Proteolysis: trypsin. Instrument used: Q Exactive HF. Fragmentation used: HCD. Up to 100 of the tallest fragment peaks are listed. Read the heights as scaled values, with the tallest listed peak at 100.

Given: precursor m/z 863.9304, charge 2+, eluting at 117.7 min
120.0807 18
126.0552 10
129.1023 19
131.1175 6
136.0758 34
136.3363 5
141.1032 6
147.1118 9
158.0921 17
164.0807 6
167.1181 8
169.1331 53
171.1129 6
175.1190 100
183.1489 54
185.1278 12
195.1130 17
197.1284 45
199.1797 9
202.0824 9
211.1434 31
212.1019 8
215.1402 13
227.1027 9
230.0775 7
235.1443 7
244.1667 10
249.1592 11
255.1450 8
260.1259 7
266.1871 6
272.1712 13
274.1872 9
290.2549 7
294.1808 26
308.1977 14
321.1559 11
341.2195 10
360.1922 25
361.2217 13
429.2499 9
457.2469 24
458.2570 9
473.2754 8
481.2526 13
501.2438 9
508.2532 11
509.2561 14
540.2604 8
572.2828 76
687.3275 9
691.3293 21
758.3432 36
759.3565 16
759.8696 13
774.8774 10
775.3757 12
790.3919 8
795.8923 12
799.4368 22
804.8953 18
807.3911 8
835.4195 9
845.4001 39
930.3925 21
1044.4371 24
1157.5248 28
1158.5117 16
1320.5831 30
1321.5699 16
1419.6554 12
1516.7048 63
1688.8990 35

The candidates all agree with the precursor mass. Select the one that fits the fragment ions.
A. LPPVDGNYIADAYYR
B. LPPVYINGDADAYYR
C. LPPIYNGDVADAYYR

Answer: B, LPPVYINGDADAYYR.

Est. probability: 99%
Explained peaks: 175.1190 -> y1 | 572.2828 -> y4 | 1516.7048 -> y13 | 183.1489 -> a2 | 169.1331 -> int. PV-CO | 197.1284 -> int. PV | 758.3432 -> y6 | 136.0758 -> immonium Y | 211.1434 -> b2 | 1320.5831 -> y11 | 1157.5248 -> y10 | 294.1808 -> int. PPV | 360.1922 -> int. PVY | 1044.4371 -> y9 | 457.2469 -> int. PPVY | 930.3925 -> y8 | 195.1130 -> int. PP | 158.0921 -> y1-NH3 | 308.1977 -> b3 | 1419.6554 -> y12 | 321.1559 -> y2-NH3 | 501.2438 -> y3 | 167.1181 -> int. PP-CO | 807.3911 -> y14^2+ | 473.2754 -> int. PVYI